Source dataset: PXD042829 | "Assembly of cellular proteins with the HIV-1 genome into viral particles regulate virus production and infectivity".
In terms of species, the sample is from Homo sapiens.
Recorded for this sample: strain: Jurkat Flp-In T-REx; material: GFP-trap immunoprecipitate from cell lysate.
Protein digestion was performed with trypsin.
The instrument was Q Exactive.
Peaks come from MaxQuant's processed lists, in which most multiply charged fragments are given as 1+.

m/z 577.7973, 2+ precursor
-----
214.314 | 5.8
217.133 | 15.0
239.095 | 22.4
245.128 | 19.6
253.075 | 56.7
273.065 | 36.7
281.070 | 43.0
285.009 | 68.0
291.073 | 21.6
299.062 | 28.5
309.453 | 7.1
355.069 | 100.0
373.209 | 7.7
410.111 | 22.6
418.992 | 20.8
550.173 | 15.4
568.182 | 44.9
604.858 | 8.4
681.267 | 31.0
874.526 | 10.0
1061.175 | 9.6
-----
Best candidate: C[Pyro-carbamidomethyl]HETGLLTIK
Confidence: low
Precursor neutral mass: 1153.580 Da
Labelled peaks: 253.075: a2 | 281.070: b2 | 410.111: b3 | 550.173: b5-H2O | 568.182: b5 | 681.267: b6 | 874.526: y8